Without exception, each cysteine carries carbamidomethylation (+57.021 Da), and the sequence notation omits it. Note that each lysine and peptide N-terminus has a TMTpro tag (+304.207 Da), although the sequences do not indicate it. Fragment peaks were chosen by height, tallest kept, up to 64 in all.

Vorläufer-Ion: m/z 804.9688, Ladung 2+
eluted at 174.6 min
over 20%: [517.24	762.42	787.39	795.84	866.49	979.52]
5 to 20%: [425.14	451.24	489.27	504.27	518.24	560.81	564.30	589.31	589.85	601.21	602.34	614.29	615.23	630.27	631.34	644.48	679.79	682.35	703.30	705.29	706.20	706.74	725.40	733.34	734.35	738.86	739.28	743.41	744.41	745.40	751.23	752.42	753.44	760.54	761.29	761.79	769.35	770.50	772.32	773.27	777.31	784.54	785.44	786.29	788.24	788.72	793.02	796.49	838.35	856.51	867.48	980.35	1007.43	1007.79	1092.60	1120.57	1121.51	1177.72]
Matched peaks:
  1177.72 b8+
  1092.60 a7+
  489.27 b2+ or y4+
  602.34 b3+ or y5+
  1007.43 y8+ or b6+
  1120.57 y9+ or b7+
  795.84 prec-H2O++
Hits:
1. ALIYEIIGWNI (confidence 80%)

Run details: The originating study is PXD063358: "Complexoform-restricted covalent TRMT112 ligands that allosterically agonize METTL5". The biological source of the sample is Homo sapiens. Conditions of this sample: strain: Ramos; material: cells; extract: streptavidin enrichment of probe-labelled proteins (protein-directed ABPP); method: TMT multiplex, MS3, Orbitrap; multiplexed conditions: DMSO or competitors FWG-1A, FWG-1B, FWG-2A, FWG-2B (50 µM, 3 h) followed by alkyne probes FWG-3A, FWG-3B, FWG-4A, FWG-4B (10 µM, 1 h); fraction: 10. Protease used: trypsin. Peptide fragmentation: CID. Fragment tolerance: 0.5 m/z.